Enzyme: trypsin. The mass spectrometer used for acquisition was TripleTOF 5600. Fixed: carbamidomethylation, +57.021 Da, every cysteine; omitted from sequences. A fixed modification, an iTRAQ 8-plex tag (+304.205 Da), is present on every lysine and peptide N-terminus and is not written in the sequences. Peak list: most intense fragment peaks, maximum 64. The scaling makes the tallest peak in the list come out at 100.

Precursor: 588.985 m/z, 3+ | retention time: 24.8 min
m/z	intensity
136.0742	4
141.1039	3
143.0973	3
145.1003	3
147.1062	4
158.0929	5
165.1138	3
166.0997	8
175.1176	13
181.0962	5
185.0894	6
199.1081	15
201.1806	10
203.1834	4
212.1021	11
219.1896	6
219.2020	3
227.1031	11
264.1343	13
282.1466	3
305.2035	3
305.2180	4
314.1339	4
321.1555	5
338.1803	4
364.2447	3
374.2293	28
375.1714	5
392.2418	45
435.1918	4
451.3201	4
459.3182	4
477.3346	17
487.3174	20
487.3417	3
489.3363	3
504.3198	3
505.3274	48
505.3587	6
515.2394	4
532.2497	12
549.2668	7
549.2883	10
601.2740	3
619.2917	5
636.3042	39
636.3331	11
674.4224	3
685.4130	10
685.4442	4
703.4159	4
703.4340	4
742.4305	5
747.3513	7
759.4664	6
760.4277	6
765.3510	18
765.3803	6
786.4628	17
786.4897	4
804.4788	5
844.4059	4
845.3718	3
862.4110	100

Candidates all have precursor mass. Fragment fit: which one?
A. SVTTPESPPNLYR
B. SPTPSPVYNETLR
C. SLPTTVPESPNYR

The answer is C, SLPTTVPESPNYR. Count the b and y ions that match: 3 for A, 2 for B and 10 for C.

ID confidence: confident
Peak annotations: 136.0742 imm(Y) | 158.0929 y1-NH3 | 175.1176 y1 | 181.0962 int(PT-H2O) | 199.1081 int(PT) | 212.1021 int(PN) | 227.1031 int(PE) | 314.1339 int(PES) | 321.1555 y2-NH3 | 338.1803 y2 | 364.2447 a1 | 392.2418 b1 | 435.1918 y3-NH3 | 477.3346 a2 | 487.3174 b2-H2O | 505.3274 b2 | 532.2497 y4-NH3 | 549.2883 y4 | 619.2917 y5-NH3 | 636.3042 y5 | 685.4130 b4-H2O | 703.4340 b4 | 747.3513 y6-H2O | 765.3510 y6 | 786.4628 b5-H2O | 804.4788 b5 | 844.4059 y7-H2O | 845.3718 y7-NH3 | 862.4110 y7